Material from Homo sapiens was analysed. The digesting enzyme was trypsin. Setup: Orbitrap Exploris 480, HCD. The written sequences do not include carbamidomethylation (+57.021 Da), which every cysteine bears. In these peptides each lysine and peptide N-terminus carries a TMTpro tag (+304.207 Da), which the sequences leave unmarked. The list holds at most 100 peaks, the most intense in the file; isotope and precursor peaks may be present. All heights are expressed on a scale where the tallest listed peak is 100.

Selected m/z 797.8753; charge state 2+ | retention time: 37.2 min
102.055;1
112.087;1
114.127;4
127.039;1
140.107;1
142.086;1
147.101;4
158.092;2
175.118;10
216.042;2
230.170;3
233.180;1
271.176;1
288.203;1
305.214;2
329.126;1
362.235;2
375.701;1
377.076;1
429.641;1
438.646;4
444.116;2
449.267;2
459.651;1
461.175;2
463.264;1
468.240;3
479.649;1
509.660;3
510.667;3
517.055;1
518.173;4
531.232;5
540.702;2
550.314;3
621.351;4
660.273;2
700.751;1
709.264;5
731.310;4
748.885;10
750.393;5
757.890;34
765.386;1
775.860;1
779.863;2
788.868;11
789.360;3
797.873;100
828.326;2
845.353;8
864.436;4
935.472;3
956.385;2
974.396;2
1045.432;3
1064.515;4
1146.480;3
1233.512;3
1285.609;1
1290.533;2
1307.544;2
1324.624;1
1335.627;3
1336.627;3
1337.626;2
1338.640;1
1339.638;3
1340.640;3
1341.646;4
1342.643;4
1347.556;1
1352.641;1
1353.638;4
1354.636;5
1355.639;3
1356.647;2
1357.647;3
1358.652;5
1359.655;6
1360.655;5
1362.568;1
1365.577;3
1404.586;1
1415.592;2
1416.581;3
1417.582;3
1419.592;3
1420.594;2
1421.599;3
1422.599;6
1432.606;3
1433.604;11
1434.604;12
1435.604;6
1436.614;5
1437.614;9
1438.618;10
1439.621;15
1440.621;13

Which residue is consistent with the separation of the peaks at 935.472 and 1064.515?
A difference of 129.043 is observed; it matches glutamate (E), residue mass 129.043.

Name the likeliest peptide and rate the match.
1. GSTAENAEY[Phospho]LR [firm]

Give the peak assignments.
y1 = 175.118 | y2 = 288.203 | y3 = 531.232 | y4 = 660.273 | y5 = 731.310 | y6 = 845.353 | y7 = 974.396 | y8 = 1045.432 | y9 = 1146.480 | y10 = 1233.512 | b1 = 362.235 | b2 = 449.267 | b3 = 550.314 | b4 = 621.351 | b5 = 750.393 | b6 = 864.436 | b7 = 935.472 | b8 = 1064.515 | b9 = 1307.544 | y1-NH3 = 158.092 | y2-NH3 = 271.176 | y6-NH3 = 828.326 | y7-H2O = 956.385 | p-H3PO4++ = 748.885 | p-H2O++ = 788.868 | p-NH3++ = 789.360 | p++ = 797.873 | int AEY[Phospho] = 444.116 | imm E = 102.055 | imm R-NH3 = 112.087 | imm Y(ph) = 216.042 | intact tag = 305.214

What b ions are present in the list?
b1, b2, b3, b4, b5, b6, b7, b8 and b9.

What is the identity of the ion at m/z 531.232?
m/z 531.232 corresponds to y3, i.e. the last 3 residues (YLR), charge 1+.

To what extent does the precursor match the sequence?
The deviation from the calculated m/z of 797.8753 is 0.0 ppm.